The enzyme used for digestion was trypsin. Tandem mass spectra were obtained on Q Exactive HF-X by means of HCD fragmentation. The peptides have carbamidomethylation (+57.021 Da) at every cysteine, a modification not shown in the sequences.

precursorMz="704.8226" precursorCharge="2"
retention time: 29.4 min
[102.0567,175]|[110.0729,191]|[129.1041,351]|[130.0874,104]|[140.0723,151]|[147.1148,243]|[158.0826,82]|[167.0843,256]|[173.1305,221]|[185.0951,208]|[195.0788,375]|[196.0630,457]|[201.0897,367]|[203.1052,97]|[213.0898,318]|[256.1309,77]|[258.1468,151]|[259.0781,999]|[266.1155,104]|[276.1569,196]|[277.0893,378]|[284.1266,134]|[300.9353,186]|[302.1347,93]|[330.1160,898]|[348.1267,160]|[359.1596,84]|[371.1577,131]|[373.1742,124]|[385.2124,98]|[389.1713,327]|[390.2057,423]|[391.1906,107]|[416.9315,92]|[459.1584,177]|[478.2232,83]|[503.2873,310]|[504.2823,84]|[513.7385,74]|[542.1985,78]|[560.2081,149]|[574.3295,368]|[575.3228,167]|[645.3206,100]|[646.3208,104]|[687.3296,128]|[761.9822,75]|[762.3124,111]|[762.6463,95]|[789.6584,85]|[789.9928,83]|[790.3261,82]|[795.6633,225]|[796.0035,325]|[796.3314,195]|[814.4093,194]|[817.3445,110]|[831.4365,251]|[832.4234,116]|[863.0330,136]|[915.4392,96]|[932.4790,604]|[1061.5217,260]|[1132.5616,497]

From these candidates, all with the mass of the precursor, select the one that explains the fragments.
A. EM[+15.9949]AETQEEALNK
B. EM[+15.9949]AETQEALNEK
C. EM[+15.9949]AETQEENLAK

EM[+15.9949]AETQEALNEK, option B.

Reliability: 90%
Ions assigned:
- 102.0567: a(1)
- 129.1041: y(1)-H2O
- 130.0874: y(1)-NH3
- 147.1148: y(1)
- 201.0897: AE internal
- 213.0898: b(2)-CH4SO
- 258.1468: y(2)-H2O
- 259.0781: b(2)-H2O
- 276.1569: y(2)
- 277.0893: b(2)
- 284.1266: b(3)-CH4SO
- 330.1160: b(3)-H2O
- 348.1267: b(3)
- 359.1596: ETQ internal
- 373.1742: y(3)-NH3
- 390.2057: y(3)
- 459.1584: b(4)-H2O
- 503.2873: y(4)
- 560.2081: b(5)-H2O
- 574.3295: y(5)
- 814.4093: y(7)-NH3
- 831.4365: y(7)
- 915.4392: y(8)-NH3
- 932.4790: y(8)
- 1061.5217: y(9)
- 1132.5616: y(10)